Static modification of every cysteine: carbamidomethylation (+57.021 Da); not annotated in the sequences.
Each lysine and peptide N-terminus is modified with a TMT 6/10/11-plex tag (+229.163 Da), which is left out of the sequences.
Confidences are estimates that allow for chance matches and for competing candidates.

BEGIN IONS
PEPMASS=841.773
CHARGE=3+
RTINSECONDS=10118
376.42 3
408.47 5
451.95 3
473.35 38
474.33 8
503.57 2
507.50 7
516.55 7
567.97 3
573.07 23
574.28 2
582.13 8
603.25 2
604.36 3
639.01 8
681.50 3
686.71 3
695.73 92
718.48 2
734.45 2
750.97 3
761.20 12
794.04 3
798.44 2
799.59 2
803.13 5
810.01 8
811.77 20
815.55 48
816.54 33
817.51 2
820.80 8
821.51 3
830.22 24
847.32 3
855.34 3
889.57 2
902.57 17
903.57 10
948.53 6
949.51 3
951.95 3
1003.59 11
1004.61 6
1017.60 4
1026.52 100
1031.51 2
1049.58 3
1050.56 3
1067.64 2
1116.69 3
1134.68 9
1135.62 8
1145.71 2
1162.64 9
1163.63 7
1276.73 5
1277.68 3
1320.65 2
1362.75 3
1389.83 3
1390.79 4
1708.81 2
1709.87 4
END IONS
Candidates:
1) SADACLTTINIMTSPNMPK, 99%
Modified residues: only the fixed ones
Theoretical neutral mass: 2522.2948 Da
Matched intensity: 63%
Bonds covered: 14 of 18
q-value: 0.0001
Neutral mass: 2522.297 Da
Identified fragments: 376.42 y1, 473.35 y2, 604.36 y3, 718.48 y4, 815.55 y5, 408.47 y5 2+, 902.57 y6, 451.95 y6 2+, 1003.59 y7, 1134.68 y8, 567.97 y8 2+, 681.50 y10 2+, 734.45 b5, 847.32 b6, 948.53 b7, 1049.58 b8, 1162.64 b9, 582.13 b9 2+, 1276.73 b10, 639.01 b10 2+, 1389.83 b11, 695.73 b11 2+, 761.20 b12 2+, 811.77 b13 2+, 1708.81 b14, 1116.69 y8-H2O, 830.22 y13-H2O 2+, 1031.51 b8-H2O, 573.07 b9-H2O 2+, 474.33 y2 isotope, 949.51 b7 isotope, 1004.61 y7 isotope, 1135.62 y8 isotope, 1163.63 b9 isotope, 1277.68 b10 isotope

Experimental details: Sample: Homo sapiens. Conditions of this sample: run type: fraction series; strain: Jurkat; material: cells; health: T-cell acute lymphoblastic leukemia cell line; time: 4 hours; tmt channels: vehicle (DMSO) x3, ALV1 1 µM, ALV2 1 µM; fraction: 14. Proteolytic enzyme: trypsin. Peptides were fragmented with CID and the spectra were recorded on Orbitrap Fusion Lumos. The fragment scans are low resolution (about ±0.5 m/z).